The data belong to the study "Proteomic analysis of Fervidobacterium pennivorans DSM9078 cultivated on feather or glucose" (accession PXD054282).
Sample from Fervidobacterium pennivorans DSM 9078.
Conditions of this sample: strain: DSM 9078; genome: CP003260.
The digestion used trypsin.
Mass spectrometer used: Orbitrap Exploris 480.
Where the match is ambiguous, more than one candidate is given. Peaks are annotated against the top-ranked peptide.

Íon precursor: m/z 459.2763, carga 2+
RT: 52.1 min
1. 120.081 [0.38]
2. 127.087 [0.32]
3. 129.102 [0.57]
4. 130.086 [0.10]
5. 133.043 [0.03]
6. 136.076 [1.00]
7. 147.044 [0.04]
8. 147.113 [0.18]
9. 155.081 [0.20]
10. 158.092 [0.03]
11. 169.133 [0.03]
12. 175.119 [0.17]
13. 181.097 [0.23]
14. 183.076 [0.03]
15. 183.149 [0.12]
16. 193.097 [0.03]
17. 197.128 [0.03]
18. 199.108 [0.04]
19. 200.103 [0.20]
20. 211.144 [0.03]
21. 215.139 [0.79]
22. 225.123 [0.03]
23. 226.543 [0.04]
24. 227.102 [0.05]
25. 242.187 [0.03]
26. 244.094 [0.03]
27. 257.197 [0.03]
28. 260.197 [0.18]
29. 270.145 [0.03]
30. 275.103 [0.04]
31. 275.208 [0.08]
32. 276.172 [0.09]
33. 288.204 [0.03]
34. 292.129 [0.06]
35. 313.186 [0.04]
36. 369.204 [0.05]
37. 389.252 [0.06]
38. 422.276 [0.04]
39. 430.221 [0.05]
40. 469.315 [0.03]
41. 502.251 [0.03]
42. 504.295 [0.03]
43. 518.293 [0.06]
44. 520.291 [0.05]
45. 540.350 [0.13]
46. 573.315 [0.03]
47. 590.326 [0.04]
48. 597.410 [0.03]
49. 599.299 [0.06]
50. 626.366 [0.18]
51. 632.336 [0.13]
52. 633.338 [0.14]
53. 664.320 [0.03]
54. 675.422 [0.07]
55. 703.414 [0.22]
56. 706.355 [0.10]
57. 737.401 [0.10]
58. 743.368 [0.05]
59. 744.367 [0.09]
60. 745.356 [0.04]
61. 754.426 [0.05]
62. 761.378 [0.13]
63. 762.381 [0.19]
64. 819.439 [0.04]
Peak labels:
136.08 → imm. Y
197.13 → y2-H2O+
215.14 → y2+
257.20 → a3+
469.32 → b5+
540.35 → b6+
675.42 → a7+
703.41 → b7+
Candidate: KGVLAAYPV
Confidence in the match: about even